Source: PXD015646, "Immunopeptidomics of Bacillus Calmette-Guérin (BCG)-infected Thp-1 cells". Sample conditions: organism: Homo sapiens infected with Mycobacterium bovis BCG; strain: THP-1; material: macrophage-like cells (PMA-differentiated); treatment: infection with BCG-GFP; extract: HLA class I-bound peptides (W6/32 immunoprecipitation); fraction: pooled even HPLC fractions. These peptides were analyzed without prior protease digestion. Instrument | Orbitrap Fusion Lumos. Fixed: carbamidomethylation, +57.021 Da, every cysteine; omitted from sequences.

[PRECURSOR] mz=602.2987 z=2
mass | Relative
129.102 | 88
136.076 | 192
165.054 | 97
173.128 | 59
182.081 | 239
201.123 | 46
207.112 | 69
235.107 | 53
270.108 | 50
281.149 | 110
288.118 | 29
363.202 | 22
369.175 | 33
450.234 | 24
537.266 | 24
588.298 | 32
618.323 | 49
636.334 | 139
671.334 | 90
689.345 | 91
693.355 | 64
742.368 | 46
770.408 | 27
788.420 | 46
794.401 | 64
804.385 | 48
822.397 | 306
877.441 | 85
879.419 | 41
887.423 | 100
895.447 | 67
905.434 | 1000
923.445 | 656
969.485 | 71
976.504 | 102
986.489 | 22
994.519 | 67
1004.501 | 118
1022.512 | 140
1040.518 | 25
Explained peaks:
136.08: imm(Y)
173.13: internal TV-CO
182.08: y_1+
201.12: internal TV
207.11: a_2+
235.11: b_2+
270.11: internal GET-H2O
281.15: y_2+
288.12: internal GET
363.20: b_3+
450.23: b_4+
537.27: b_5+
618.32: b_6-H2O+
636.33: b_6+
693.36: b_7+
794.40: a_8+
804.39: b_8-H2O+
822.40: b_8+
895.45: a_9+
905.43: b_9-H2O+
923.45: b_9+
969.49: y_9+
994.52: a_10+
1004.50: b_10-H2O+
1022.51: b_10+
1040.52: y_10+
Proposed peptides:
1. YAKSSVGETVY (confident)
Elemental formula: C54H82N12O19; Calculated monoisotopic mass: 1202.5819 Da; Error: +0.8 ppm; Explained intensity: 81%; Cleavages seen: 10 of 10; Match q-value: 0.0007; Precursor neutral mass: 1202.583 Da; Stretches of unproven order: none